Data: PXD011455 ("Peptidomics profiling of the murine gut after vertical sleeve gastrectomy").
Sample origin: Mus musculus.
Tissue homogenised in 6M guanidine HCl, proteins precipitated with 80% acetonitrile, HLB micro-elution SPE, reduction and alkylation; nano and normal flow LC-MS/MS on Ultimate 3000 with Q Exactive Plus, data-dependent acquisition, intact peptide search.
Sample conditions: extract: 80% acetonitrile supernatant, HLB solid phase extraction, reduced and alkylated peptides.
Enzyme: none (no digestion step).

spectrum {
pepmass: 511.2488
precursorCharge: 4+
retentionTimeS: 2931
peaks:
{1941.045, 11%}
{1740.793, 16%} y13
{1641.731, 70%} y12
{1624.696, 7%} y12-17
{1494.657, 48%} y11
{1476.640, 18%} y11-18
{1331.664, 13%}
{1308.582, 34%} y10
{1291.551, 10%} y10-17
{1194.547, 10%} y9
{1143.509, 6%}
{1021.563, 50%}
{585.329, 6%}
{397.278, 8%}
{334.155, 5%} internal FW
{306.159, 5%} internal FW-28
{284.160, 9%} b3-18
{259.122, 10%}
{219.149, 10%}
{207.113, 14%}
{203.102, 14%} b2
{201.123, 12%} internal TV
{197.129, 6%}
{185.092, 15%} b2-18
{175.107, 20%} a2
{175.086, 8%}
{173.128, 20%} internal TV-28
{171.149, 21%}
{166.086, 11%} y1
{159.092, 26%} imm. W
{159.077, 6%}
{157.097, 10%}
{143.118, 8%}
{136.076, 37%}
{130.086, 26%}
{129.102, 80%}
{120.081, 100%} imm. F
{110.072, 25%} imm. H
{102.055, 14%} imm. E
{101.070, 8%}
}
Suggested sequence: TTVVFWNNGHC[Carbamidomethyl]REFKF (highly likely)
Molecular formula: C94H132N26O24S; Mass error: +1.6 ppm; Bond coverage: 7 of 15; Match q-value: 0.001; Protein: Odorant-binding protein 2a (Obp2a, Q8K1H9)